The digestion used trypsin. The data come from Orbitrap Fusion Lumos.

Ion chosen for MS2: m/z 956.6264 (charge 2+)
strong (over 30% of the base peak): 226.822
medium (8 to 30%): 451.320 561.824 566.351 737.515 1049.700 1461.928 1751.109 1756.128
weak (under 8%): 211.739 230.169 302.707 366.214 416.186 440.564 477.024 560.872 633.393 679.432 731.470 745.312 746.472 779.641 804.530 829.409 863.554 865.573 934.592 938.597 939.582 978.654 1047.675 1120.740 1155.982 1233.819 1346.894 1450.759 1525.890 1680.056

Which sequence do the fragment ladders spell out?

The precursor sits at m/z 956.6264 with charge 2+, so the neutral mass is 1911.238 Da.

y series from the C-terminal end, starting value H2O + H+ (19.018):
y1 451.320: +432.302 = K(+304.21)
y2 566.351: +115.031 = D
y3 679.432: +113.081 = L/I
y5 863.554: +184.122 = tentatively A + L/I, order unknown
y6 934.592: +71.038 = A
y7 1047.675: +113.083 = L/I
Beyond the last y ion, up to the whole peptide (MH+): 864.57 = tentatively K(+304.21) + Q, after taking off the terminal +304.21, order unknown

b ladder, starting at 1.007 for a proton, read from the N-terminus:
b1 737.515: +736.508 = K(+304.21) with the terminal +304.21
b2 865.573: +128.058 = Q
b3 978.654: +113.081 = L/I
b4 1049.700: +71.046 = A
b5 1120.740: +71.040 = A
b6 1233.819: +113.079 = L/I
b7 1346.894: +113.075 = L/I
b8 1461.928: +115.034 = D
Remainder from the last b ion to MH+ minus water: 432.31 = K(+304.21)

(tmtpro)-K(tmtpro)QIAALIDK(tmtpro), calculated mass 1911.234 Da, is the peptide that was matched. The steps do not tell L from I, so the letters chosen there are not shown by the ladders.

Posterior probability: 99%
Peaks accounted for:
mz,ion
451.320,y1
566.351,y2
679.432,y3
863.554,y5
934.592,y6
1047.675,y7
737.515,b1
865.573,b2
978.654,b3
1049.700,b4
1120.740,b5
560.872,b5^2
1233.819,b6
1346.894,b7
1461.928,b8
731.470,b8^2